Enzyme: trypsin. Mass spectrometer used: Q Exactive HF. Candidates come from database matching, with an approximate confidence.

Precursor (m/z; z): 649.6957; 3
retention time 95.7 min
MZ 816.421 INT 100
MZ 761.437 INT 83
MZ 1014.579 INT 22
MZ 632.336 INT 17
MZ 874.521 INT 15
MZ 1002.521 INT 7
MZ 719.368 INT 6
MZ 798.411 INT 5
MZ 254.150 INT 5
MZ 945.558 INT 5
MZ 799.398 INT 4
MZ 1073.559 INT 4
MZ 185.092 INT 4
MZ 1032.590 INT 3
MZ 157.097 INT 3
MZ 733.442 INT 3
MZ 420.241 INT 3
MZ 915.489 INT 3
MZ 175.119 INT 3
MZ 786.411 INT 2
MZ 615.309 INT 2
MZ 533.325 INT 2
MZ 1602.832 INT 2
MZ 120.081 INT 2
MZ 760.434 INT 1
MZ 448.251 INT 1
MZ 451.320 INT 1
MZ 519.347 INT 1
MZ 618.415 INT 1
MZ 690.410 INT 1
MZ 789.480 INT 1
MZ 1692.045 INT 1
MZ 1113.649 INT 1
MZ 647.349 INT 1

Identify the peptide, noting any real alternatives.
- [TMTpro]-DLDLLASVPSPSSVSR	high, 99%

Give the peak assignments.
157.097 [internal PS-CO], 175.119 [y1+], 185.092 [internal PS], 420.241 [b1+], 448.251 [y4+], 533.325 [b2+], 615.309 [y6-NH3+], 632.336 [y6+], 719.368 [y7+], 733.442 [a4+], 761.437 [b4+], 798.411 [y8-H2O+], 799.398 [y8-NH3+], 816.421 [y8+], 874.521 [b5+], 915.489 [y9+], 945.558 [b6+], 1002.521 [y10+], 1014.579 [b7-H2O+], 1032.590 [b7+], 1073.559 [y11+], 1113.649 [b8-H2O+]

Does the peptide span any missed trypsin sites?
The peptide contains none.

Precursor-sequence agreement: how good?
Computed m/z 649.6954, giving +0.4 ppm error.

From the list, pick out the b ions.
b1, b2, b4, b5, b6 and b7.